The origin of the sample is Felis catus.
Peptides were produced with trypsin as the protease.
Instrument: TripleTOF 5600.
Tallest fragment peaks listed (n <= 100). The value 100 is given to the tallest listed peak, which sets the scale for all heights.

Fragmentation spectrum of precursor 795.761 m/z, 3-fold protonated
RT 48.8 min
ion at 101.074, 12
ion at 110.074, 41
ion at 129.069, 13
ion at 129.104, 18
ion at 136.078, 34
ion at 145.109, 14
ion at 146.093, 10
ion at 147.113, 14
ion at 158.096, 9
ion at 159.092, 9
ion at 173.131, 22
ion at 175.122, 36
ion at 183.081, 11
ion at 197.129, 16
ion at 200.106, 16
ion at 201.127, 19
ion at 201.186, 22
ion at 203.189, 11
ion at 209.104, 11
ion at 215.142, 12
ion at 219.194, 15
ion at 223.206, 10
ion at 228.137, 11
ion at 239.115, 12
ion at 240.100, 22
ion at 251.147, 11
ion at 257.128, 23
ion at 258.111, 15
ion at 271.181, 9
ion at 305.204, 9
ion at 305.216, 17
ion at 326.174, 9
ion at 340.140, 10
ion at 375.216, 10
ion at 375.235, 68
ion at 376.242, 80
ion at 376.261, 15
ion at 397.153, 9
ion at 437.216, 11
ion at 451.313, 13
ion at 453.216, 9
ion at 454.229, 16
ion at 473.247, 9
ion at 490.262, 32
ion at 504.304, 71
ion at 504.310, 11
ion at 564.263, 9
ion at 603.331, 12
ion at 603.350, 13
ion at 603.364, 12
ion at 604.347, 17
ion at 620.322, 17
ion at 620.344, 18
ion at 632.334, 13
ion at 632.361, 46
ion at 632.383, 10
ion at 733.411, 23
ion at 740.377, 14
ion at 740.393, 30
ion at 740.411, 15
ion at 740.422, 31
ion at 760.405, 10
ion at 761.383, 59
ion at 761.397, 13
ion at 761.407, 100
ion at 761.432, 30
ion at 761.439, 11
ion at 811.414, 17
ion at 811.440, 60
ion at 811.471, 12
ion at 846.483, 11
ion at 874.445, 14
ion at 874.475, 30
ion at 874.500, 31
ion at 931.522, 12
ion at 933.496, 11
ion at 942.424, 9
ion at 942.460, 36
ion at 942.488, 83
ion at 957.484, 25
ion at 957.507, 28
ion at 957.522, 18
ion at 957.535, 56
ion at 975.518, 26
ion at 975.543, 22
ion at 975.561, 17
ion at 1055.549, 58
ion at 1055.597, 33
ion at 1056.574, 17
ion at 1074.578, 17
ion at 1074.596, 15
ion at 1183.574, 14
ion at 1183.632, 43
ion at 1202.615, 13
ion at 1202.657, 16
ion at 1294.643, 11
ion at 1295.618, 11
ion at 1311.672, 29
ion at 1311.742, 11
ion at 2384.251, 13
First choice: (+304.21)-AQQEITVQQLMAHLDSIR
Chance of being right: 99%
Modified residues: an iTRAQ 8-plex tag on the N-terminus; Molecular formula: C95[13C]7H173N30[15N]O32S; Calculated monoisotopic mass: 2384.2789 Da; Matched intensity: 38%; Protein's organism: Felis catus; Observed mass: 2384.261 Da
Marked peaks:
b4: 761.407
y8: 942.488
y3: 375.235
y7: 811.440
y9: 1055.549
b6-H2O: 957.535
b3: 632.361
y10: 1183.632
imm(H): 110.074
y1: 175.122
y4: 490.262
b5: 874.500
y11: 1311.672
a4: 733.411
b6: 975.543
b8: 1202.657
y6: 740.411
b7: 1074.596
y5: 603.350
b2: 504.310
y11-NH3: 1294.643
internal-AHLD: 437.216
y2-NH3: 271.181